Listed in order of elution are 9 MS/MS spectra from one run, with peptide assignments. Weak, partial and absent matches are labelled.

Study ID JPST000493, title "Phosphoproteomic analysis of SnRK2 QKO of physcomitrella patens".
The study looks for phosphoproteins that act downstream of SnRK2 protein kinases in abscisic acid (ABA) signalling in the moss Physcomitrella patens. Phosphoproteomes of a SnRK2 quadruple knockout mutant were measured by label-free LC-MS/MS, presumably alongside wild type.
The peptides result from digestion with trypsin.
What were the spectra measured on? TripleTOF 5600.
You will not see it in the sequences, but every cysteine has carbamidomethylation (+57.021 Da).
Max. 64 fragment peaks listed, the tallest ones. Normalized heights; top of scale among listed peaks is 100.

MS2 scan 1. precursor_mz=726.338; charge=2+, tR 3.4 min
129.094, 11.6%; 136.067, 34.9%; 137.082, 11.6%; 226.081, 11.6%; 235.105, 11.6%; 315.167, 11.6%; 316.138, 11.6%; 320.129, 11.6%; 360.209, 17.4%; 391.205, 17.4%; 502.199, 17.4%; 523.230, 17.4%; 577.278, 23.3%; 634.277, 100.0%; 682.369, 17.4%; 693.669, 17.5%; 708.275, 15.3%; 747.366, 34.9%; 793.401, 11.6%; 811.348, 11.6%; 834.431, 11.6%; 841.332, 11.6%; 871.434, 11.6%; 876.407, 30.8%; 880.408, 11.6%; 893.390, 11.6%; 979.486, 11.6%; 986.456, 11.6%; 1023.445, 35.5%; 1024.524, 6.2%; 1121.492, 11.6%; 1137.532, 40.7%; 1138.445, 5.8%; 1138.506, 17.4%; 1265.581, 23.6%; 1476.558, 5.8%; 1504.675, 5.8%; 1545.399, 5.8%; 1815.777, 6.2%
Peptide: SVQNFEIGGESER (90%)
Matched intensity: 29%
Residues whose order the peaks leave open: S1-V2, N4-F5, G8-R13
Explained peaks: y(6) at 634.277 | y(7) at 747.366 | y(8) at 876.407 | y(11) at 1265.581 | b(3) at 315.167

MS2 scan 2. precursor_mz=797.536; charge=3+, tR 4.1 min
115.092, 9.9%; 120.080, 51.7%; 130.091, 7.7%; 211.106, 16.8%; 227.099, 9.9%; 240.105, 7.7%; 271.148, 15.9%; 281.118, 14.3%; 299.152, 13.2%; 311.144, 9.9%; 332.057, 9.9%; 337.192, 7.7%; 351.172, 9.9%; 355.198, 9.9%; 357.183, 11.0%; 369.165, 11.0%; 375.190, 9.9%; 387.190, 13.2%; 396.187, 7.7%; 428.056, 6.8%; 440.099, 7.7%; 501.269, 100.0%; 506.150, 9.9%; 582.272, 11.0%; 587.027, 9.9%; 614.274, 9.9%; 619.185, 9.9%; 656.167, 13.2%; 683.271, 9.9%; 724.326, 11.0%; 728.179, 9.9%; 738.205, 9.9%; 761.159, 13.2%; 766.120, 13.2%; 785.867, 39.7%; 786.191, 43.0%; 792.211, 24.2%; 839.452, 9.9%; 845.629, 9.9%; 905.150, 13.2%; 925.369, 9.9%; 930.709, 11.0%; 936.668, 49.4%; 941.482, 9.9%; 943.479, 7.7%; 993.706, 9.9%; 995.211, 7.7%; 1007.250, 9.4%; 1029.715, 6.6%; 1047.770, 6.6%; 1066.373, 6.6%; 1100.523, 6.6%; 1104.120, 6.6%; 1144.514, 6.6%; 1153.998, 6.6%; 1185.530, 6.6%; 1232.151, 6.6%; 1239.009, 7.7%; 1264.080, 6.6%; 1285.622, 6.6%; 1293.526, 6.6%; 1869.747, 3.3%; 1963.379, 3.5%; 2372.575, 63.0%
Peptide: not identified

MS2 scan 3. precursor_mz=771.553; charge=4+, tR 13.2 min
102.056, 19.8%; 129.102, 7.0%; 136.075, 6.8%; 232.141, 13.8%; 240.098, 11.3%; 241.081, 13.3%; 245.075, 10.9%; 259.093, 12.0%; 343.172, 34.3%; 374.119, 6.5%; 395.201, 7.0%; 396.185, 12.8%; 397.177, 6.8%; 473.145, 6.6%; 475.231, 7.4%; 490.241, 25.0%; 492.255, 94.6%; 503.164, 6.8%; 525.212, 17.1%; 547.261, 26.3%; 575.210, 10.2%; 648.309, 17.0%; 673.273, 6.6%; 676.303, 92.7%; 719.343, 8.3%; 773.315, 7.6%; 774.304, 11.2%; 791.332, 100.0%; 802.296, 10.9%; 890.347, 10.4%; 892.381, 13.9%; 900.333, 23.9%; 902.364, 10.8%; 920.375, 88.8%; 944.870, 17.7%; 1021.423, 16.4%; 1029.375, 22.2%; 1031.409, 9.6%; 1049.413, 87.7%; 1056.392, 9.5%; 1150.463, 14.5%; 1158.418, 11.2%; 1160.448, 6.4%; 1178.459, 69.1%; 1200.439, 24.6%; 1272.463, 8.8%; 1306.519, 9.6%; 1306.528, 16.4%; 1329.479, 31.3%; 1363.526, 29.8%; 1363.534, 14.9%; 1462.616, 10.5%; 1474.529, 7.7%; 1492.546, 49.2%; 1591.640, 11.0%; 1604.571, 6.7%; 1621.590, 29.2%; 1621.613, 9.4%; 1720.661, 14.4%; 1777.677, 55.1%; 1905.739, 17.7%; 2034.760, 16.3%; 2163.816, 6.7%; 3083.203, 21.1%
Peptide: unassigned

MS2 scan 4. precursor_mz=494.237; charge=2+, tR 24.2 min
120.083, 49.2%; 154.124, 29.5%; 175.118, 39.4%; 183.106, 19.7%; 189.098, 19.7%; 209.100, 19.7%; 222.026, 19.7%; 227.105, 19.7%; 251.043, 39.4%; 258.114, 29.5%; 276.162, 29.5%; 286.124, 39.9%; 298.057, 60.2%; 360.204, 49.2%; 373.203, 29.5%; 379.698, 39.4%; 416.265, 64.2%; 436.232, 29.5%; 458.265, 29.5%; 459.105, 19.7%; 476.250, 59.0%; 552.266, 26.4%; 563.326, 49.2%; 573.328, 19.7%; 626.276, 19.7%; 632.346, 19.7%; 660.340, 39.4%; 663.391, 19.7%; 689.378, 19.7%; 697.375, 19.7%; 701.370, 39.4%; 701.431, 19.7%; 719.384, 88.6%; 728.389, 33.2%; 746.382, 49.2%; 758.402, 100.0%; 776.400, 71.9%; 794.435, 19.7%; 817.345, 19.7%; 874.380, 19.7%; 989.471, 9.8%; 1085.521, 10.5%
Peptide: unknown

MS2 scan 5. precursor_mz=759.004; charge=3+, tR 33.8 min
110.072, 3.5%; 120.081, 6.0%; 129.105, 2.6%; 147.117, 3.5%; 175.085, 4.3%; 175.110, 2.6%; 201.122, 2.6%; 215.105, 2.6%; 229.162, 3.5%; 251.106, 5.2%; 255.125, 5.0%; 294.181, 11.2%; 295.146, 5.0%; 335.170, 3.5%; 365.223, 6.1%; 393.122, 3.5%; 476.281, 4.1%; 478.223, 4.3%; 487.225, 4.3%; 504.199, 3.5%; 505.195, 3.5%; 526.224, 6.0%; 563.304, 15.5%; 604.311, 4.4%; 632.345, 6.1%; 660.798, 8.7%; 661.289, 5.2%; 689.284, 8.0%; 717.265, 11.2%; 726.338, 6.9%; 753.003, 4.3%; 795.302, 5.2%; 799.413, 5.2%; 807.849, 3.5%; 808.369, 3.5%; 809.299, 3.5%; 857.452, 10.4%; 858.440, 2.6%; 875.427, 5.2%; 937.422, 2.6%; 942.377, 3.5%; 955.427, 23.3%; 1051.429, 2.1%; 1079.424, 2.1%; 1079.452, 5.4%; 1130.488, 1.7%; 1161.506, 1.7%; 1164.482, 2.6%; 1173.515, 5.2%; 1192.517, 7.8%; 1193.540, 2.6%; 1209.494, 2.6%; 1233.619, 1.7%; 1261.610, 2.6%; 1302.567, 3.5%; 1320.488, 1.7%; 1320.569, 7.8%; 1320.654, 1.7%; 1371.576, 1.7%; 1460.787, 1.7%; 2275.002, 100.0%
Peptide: no confident match

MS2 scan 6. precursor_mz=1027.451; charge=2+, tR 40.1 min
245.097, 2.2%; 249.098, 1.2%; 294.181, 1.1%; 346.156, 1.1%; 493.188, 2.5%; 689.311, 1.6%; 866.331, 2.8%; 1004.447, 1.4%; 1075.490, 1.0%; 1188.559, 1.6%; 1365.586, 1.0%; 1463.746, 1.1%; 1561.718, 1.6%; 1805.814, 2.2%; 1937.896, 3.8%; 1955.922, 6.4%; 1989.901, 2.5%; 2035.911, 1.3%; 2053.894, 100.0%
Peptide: (-17.03)-QHPM(+15.99)PVSVEAIGSSSSS(+79.97)FK (20%); (-17.03)-QHPM(+15.99)PVSVEAIGSSS(+79.97)SSFK (20%); (-17.03)-QHPM(+15.99)PVSVEAIGSS(+79.97)SSSFK (15%); (-17.03)-QHPM(+15.99)PVSVEAIGS(+79.97)SSSSFK (15%)
The fragments leave the site open.
Explained peaks (top candidate): parent at 2053.894 | y(8) at 866.331 | b(4) at 493.188 | y(17) at 1805.814 | y(15) at 1561.718 | b(11) at 1188.559 | b(6) at 689.311 | b(9) at 1004.447 | b(2) at 249.098 | y(2) at 294.181 | b(3) at 346.156 | y(15)-H3PO4 at 1463.746 | b(10) at 1075.490 | y(13) at 1365.586

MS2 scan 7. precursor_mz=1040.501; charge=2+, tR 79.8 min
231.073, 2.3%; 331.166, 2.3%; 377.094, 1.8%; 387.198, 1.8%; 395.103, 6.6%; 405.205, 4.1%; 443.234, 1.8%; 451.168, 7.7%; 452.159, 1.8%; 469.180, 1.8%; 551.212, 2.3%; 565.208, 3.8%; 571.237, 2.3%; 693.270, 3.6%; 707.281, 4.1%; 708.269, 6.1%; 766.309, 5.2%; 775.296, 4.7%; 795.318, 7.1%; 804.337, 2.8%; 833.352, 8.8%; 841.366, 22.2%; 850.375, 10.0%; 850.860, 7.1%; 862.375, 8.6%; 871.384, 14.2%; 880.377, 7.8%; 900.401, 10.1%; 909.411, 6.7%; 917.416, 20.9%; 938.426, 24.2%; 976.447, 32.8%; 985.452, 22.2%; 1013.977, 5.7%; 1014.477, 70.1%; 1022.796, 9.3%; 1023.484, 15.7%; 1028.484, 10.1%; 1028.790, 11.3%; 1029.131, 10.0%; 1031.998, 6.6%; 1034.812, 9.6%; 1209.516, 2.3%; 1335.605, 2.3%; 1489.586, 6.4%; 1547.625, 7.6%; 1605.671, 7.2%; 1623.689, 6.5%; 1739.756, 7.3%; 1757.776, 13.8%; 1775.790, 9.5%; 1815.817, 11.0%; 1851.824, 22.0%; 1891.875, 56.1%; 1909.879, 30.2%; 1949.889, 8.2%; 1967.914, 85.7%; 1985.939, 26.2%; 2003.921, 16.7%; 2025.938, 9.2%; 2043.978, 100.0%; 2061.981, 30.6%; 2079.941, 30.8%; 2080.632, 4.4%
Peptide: no peptide assigned

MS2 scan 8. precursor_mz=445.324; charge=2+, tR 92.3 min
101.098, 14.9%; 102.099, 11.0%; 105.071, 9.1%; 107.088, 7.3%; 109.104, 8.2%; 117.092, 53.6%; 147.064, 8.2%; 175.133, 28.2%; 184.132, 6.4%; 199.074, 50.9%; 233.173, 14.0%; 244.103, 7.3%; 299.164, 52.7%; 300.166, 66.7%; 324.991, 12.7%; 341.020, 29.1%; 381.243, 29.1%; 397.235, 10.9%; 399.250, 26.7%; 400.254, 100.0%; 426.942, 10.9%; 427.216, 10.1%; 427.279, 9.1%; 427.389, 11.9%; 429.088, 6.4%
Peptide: no peptide assigned

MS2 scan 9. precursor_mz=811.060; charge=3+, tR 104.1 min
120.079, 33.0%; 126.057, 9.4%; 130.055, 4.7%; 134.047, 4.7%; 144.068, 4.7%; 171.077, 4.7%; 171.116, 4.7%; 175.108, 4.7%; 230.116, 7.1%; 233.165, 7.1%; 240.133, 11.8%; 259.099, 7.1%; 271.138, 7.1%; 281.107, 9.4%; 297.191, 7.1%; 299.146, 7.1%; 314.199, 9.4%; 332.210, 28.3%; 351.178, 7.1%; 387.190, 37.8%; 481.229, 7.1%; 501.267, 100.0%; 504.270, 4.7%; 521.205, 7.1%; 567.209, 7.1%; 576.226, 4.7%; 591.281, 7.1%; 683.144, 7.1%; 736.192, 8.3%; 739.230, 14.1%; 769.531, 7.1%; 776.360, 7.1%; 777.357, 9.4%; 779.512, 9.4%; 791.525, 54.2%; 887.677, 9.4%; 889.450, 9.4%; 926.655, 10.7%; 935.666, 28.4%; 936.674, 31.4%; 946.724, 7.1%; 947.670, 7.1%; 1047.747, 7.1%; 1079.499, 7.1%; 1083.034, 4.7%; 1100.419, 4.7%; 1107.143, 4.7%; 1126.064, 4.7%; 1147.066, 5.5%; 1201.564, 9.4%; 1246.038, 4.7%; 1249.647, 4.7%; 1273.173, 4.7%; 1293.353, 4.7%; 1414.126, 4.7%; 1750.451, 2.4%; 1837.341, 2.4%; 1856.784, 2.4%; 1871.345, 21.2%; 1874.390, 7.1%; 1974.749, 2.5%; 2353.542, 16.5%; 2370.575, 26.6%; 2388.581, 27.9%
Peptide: unknown